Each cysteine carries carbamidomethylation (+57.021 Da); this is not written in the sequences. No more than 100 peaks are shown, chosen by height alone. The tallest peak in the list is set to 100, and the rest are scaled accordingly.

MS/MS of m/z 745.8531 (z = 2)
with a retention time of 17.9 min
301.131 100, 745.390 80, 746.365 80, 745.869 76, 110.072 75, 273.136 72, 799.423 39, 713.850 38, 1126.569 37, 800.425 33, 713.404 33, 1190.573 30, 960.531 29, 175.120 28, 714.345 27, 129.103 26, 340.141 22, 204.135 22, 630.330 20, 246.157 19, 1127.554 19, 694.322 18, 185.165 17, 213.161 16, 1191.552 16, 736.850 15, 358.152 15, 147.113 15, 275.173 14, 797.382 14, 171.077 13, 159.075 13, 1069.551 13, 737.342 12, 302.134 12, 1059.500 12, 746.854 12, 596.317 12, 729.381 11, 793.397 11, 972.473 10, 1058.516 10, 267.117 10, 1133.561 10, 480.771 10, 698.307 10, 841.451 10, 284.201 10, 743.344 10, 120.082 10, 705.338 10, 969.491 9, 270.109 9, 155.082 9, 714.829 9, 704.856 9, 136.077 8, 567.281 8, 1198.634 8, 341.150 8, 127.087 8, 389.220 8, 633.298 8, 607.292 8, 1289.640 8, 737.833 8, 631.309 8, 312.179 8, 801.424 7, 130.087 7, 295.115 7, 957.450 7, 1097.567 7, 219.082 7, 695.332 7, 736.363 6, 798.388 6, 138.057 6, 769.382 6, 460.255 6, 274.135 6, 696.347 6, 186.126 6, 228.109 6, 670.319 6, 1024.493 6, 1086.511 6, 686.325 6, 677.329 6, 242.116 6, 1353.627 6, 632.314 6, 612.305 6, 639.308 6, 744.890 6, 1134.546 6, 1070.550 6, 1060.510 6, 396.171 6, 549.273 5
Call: HYGPGWVSM(ox)ANAGK (0.99)
PTMs: oxidation on M9
Formula: C66H95N19O19S
Theoretical neutral mass: 1489.6772 Da
Bond coverage: 11 of 13
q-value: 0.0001
Source protein: Peptidyl-prolyl cis-trans isomerase B (PPIB, P23284)
Protein's organism: Homo sapiens
Precursor neutral mass: 1489.692 Da
Stretches of unproven order: P4-W6
What each peak is:
110.07	H immonium
129.10	y1-H2O
130.09	y1-NH3
136.08	Y immonium
147.11	y1
186.13	y2-H2O
204.14	y2
273.14	a2
275.17	y3
301.13	b2
302.13	b2 M+1
340.14	b3-H2O
358.15	b3
389.22	y4
460.26	y5
567.28	y11²⁺
607.29	y6
630.33	y7-CH4SO
670.32	a6
677.33	y13²⁺
694.32	y7
695.33	y7 M+1
698.31	b6
713.85	prec-CH4SO²⁺
714.35	prec-CH4SO²⁺ M+1
736.85	prec-H2O²⁺
737.34	prec-NH3²⁺
769.38	a7
793.40	y8
797.38	b7
798.39	b7 M+1
1069.55	y11-CH4SO
1070.55	y11-CH4SO M+1
1126.57	y12-CH4SO
1133.56	y11
1190.57	y12
1289.64	y13-CH4SO
1353.63	y13

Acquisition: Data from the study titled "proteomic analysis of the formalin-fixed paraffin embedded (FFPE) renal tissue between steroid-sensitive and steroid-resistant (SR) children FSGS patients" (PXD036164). Organism: Homo sapiens. Sample details: material: kidney biopsy, formalin-fixed paraffin-embedded; clinical group: focal segmental glomerulosclerosis (children). Digest: trypsin. The measurements used Q Exactive HF as the mass spectrometer and HCD for fragmentation.